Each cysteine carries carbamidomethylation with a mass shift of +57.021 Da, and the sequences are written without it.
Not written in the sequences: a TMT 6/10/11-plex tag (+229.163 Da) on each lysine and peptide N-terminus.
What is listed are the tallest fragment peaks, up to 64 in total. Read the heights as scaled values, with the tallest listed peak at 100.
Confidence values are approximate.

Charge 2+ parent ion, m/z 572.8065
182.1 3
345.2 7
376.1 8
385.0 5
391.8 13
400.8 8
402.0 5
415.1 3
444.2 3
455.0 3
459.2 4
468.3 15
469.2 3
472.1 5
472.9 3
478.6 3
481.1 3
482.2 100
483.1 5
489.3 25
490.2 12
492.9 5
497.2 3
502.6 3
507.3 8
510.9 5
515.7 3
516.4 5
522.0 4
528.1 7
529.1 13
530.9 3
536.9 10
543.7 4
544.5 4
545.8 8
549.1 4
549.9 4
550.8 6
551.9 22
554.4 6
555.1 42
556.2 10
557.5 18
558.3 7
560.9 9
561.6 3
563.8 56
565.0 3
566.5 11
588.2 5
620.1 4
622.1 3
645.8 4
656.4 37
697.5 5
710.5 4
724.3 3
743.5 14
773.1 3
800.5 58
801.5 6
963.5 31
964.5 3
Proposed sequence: DVLVSGYY
P(correct): 95%
Could also be: nothing close
Chemical formula: C51[13C]4H82N9[15N]O16
Monoisotopic mass: 1143.6015 Da
Explained intensity: 37%
Backbone bonds with an ion: 5 of 7
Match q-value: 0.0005
Cleavage: one end was not made by the enzyme
Residues whose order the peaks leave open: D1-V2, G6-Y7
Fragment matches:
182.1,y1
444.2,b2
489.3,y4
557.5,b3
558.3,b3 M+1
563.8,prec-H2O²⁺
588.2,y5
656.4,b4
743.5,b5
800.5,y7 or b6
963.5,b7
964.5,b7 M+1

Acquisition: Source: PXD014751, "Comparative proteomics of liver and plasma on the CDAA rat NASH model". Species sampled: Rattus norvegicus. Sample details: strain: Han Wistar (RjHan:WI); time: 12 weeks on diet; diet: CDAA and CSAA animals mixed in one TMT plex. Digest: trypsin. The peptide ions were fragmented by CID; the mass spectrometer was Orbitrap Fusion Lumos. Fragment masses are of low resolution, good to about 0.5 m/z.